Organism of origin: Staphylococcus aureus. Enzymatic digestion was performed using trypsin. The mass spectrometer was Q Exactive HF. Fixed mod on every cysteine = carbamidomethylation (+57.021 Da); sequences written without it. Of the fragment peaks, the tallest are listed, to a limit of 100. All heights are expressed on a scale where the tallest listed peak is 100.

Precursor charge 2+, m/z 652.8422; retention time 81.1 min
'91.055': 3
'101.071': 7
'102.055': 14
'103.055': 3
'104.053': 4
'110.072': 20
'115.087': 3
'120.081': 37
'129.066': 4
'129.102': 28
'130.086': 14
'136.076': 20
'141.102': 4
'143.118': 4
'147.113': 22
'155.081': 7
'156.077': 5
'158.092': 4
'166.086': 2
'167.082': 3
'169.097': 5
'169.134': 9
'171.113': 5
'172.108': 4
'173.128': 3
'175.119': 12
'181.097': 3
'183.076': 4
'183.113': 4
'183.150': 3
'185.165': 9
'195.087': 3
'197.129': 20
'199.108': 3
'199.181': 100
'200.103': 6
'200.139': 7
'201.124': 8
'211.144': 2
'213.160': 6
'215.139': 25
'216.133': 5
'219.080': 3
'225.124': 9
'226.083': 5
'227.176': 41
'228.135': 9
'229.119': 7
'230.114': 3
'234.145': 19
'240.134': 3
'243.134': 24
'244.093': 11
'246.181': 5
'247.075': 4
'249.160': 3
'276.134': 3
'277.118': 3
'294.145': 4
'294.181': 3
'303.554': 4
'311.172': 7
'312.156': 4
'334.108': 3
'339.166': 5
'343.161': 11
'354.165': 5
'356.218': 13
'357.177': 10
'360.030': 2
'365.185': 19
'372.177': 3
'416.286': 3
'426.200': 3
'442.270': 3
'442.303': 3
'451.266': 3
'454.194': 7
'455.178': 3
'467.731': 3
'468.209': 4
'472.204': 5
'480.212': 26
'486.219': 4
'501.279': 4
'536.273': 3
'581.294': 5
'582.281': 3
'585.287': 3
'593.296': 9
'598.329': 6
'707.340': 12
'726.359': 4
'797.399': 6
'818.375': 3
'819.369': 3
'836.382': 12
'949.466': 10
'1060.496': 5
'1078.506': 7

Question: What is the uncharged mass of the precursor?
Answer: Result 1303.670 Da; calc: (m/z − 1.00728) × 2.

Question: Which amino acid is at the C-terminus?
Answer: K = lysine.

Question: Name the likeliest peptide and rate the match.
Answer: LLELENIDMSK
Probability: 0.99

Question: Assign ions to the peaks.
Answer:
  102.055 immonium E
  104.053 immonium M
  129.102 y1-H2O
  130.086 y1-NH3
  147.113 y1
  199.181 a2
  216.133 y2-H2O
  227.176 b2
  234.145 y2
  334.108 int DMS
  339.166 int LEN-H2O
  343.161 int NID
  354.165 int ELE-H2O
  356.218 b3
  357.177 int LEN
  365.185 y3
  372.177 int ELE
  472.204 int ENID
  480.212 y4
  486.219 int ELEN
  593.296 y5
  707.340 y6
  818.375 y7-H2O
  836.382 y7
  949.466 y8
  1060.496 y9-H2O
  1078.506 y9

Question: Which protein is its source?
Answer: Methylated-DNA--protein-cysteine methyltransferase (G0X02_02330, A0A6G4IS29), residues 153 to 163 (not unique: other genes encoding it, 5).